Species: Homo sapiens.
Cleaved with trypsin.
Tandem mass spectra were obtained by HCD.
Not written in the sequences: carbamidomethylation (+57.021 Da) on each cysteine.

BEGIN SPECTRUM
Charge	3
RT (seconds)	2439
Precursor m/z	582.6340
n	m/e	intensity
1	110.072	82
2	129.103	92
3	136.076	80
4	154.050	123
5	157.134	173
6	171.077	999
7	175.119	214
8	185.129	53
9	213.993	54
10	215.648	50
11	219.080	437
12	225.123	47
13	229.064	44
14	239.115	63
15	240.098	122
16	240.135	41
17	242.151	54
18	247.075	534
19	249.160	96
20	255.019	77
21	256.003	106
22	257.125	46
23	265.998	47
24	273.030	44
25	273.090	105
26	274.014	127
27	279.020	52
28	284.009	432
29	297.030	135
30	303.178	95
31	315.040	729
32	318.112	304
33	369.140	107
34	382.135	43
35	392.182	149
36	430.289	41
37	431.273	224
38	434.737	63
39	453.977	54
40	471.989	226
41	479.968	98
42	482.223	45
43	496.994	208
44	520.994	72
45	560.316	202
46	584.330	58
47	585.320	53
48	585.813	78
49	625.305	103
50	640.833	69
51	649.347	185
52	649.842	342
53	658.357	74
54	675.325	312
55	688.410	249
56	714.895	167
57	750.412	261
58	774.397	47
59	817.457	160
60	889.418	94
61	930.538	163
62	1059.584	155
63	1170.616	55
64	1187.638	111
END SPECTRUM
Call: N[+0.9840]MAIQQELEKEKQR (0.99)
PTMs: deamidation on N1 | Theoretical neutral mass: 1744.8778 Da | Precursor error: +1.4 ppm | Share of listed intensity explained: 45% | Cleavages seen: 12 of 13 | Species: Homo sapiens | Neutral mass: 1744.880 Da | Residues whose order the peaks leave open: N1-M2
Ion assignments:
- int. AI-CO, 157.134
- y1, 175.119
- int. AI, 185.129
- a2, 219.080
- b2-H2O, 229.064
- int. IQ, 242.151
- b2, 247.075
- int. QQ, 257.125
- y2, 303.178
- b3, 318.112
- y3, 431.273
- y4, 560.316
- y9-H2O++, 585.320
- y9-NH3++, 585.813
- y10-H2O++, 649.347
- y10-NH3++, 649.842
- y10++, 658.357
- y5, 688.410
- y11++, 714.895
- y12++, 750.412
- y6, 817.457
- y7, 930.538
- y8, 1059.584
- y9-NH3, 1170.616
- y9, 1187.638